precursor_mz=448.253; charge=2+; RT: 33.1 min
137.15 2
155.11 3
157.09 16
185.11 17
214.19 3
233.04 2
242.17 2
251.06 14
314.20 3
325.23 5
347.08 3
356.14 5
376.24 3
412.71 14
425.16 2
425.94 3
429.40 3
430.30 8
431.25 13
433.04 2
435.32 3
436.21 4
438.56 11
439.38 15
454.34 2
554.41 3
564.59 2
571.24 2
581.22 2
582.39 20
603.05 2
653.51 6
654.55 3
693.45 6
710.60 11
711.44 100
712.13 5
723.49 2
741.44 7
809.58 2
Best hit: ALEQEGIK(+8)
Confidence: very strong, 99%
Close rivals: -
Molecular formula: C32[13C]6H66N8[15N]2O14 | Monoisotopic mass: 894.4902 Da | Bonds covered: 5 of 7 | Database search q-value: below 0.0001 | From protein: Phosphoglucosamine mutase (glmM, A6QJ02) | Measured neutral mass: 894.491 Da | Order not fixed by the main ion series: Q4-E5, G6-I7
Fragment assignments: {"y6": 711.44, "y5": 582.39, "b2": 185.11, "a2": 157.09, "precursor-H2O^2+": 439.38, "y7^2+": 412.71, "b7": 741.44, "y6-H2O": 693.45, "y6^2+": 356.14, "y3": 325.23, "y4-H2O": 436.21, "y1": 155.11, "b3": 314.20, "b5-NH3": 554.41, "b4-NH3": 425.16, "b5": 571.24, "y1-H2O": 137.15, "b7-H2O": 723.49}

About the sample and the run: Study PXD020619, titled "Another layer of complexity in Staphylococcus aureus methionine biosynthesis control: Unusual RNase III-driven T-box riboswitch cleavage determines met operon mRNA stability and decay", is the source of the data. The sample was obtained from Staphylococcus aureus subsp. aureus str. Newman. Glass-bead lysis, TCEP reduction, iodoacetamide alkylation, tryptic in-solution digest, C18 ZipTip desalting; nanoLC (20 cm C18, 180 min acetonitrile gradient) on Orbitrap Elite/Velos Pro, full scan at 60,000 resolution, top-20 CID MS/MS in ion trap. The digestion used trypsin. For these spectra the fragmentation method was CID. The fragment scans are low resolution (about ±0.5 m/z).